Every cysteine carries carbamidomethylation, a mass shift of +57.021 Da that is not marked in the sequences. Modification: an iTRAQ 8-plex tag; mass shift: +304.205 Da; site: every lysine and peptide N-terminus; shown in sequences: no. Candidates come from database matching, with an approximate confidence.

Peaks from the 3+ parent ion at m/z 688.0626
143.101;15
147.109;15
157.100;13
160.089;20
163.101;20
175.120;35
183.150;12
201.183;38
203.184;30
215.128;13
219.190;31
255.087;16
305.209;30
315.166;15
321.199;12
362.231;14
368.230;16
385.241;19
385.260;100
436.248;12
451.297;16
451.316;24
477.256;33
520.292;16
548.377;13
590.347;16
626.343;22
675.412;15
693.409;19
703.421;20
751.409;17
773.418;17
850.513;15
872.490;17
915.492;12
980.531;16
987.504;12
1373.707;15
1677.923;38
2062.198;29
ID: GDLLFLTNRVEDPIR 0.99
Mods: only the fixed ones; Chemical formula: C85[13C]7H152N25[15N]O27; Theoretical neutral mass: 2061.1525 Da; Cleavages seen: 8 of 14; Source protein: Signal peptidase complex catalytic subunit SEC11A (Sec11a, Q9R0P6); Position in protein: 64-78; Precursor neutral mass: 2061.166 Da; Stretches of unproven order: L6-V10, E11-D12, P13-I14
Peak identities: 385.26 is y3, 1677.92 is b12, 175.12 is y1, 477.26 is b2, 703.42 is b4, 773.42 is b11-NH3++, 368.23 is y3-NH3, 980.53 is y8-H2O, 590.35 is b3, 850.51 is b5, 315.17 is y5++, 362.23 is b1

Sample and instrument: Species sampled: Mus musculus. Digestion enzyme: trypsin. Acquired on TripleTOF 5600.